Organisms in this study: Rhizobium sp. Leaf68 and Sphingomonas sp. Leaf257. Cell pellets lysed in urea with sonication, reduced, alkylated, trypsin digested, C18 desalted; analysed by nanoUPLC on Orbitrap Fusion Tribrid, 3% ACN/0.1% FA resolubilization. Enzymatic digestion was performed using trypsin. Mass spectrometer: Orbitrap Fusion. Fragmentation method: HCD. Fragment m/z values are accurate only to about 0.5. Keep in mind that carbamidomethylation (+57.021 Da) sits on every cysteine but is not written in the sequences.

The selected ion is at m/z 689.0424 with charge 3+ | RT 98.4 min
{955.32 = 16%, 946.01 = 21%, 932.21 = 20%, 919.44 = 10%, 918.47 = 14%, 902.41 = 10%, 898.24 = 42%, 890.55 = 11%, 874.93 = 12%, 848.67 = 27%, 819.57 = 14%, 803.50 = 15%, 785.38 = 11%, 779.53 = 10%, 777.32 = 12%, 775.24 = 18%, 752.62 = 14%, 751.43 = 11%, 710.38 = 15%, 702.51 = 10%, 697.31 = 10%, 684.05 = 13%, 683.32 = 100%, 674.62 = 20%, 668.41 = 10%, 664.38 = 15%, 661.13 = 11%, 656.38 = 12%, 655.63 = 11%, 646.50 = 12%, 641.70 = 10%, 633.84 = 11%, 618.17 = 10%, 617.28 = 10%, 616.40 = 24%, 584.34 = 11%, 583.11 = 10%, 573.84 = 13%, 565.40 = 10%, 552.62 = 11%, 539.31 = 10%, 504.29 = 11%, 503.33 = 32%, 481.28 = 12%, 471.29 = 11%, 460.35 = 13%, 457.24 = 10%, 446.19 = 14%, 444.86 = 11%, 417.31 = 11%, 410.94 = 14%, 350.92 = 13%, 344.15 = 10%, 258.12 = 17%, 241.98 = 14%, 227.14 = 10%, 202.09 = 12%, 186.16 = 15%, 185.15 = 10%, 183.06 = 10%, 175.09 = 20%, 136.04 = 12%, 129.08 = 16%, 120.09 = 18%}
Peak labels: 175.09 = y1 | 616.40 = y5 | 410.94 = y7++ | 710.38 = y13++ | 775.24 = y14++ | 848.67 = y15++ | 898.24 = y16++ | 136.04 = b2++ | 646.50 = b5 | 777.32 = b6 | 890.55 = b7 | 481.28 = b8++ | 573.84 = b10++ | 946.01 = b17++ | 656.38 = y6-NH3 | 683.32 = precursor-H2O+++ | 120.09 = imm. F | 617.28 = y5 iso1
Suggested sequence: NRVFEMLAGQVFGTALRR, probability 99%
Monoisotopic mass: 2064.1051 Da; Mass error: +0.1 ppm; Share of listed intensity explained: 40%; Bonds covered: 11 of 17; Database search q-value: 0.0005; Observed mass: 2064.105 Da; Residues the ladder does not order: N1-R2, G9-Q10, F12-G13, T14-R17